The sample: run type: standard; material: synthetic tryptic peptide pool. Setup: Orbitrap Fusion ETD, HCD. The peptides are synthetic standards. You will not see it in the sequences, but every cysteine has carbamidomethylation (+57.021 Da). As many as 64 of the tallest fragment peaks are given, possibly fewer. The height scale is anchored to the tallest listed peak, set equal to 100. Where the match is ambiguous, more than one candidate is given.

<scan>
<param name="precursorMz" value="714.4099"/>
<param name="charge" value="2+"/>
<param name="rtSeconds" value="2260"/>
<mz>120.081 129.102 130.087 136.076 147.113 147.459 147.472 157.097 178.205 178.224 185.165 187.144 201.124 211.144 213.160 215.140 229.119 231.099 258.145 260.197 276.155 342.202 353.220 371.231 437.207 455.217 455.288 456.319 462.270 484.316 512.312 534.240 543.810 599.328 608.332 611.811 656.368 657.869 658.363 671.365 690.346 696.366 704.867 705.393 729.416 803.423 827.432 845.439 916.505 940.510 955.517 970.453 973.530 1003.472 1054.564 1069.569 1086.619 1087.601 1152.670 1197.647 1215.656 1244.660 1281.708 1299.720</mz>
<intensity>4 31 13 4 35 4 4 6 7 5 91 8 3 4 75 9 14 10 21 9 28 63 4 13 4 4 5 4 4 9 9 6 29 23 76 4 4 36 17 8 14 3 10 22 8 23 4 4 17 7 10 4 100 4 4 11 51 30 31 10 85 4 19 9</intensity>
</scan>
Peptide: LVELGLLREEEK, probability 99%
Modifications: none
Calculated mass: 1426.8031 Da
Error: +1.5 ppm
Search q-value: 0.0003
Cleavage: one end was not made by the enzyme
Peak assignments: 973.530 = y8 | 185.165 = a2 | 1215.656 = y10 | 608.332 = y10 2+ | 213.160 = b2 | 342.202 = b3 | 1086.619 = y9 | 657.869 = y11 2+ | 147.113 = y1 | 129.102 = y1-H2O | 1152.670 = b10 | 543.810 = y9 2+ | 276.155 = y2 | 803.423 = y6 | 599.328 = y10-H2O 2+ | 705.393 = precursor-H2O 2+ | 258.145 = y2-H2O | 1281.708 = b11 | 916.505 = y7 | 658.363 = y11 2+ isotope | 690.346 = y5 | 229.119 = internal VE | 130.087 = y1-NH3 | 1197.647 = y10-H2O | 955.517 = y8-H2O | 484.316 = a5 | 512.312 = b5 | 534.240 = y4 | 455.288 = b4 | 201.124 = internal VE-CO